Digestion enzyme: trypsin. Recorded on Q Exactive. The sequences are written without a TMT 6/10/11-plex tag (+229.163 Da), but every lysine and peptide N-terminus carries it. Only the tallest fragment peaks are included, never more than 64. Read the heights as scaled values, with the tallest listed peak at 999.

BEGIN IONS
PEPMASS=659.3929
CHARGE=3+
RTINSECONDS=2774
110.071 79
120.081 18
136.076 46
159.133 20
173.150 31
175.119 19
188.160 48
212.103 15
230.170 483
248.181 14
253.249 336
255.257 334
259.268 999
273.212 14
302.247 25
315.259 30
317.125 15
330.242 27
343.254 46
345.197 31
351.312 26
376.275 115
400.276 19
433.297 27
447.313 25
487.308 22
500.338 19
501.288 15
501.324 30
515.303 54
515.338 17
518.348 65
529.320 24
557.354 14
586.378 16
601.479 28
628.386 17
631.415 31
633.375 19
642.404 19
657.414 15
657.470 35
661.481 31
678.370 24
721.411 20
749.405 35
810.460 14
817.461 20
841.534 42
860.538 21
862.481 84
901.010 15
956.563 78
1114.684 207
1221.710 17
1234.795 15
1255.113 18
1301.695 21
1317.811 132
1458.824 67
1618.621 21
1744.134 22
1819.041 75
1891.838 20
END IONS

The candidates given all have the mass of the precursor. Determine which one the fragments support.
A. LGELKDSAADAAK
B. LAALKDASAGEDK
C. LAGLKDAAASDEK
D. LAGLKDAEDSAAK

A, that is, LGELKDSAADAAK. Series b and y, matched ions: 13 for A, 3 for B, 3 for C and 6 for D.

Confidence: confident
Peak identities: 230.170: intact tag; 315.259: a1; 343.254: b1; 376.275: y1; 400.276: b2; 447.313: y2; 500.338: b5++; 501.324: a3; 518.348: y3; 529.320: b3; 633.375: y4; 642.404: b4; 721.411: b10-NH3++; 817.461: y12++; 862.481: y7; 1114.684: b6; 1458.824: b10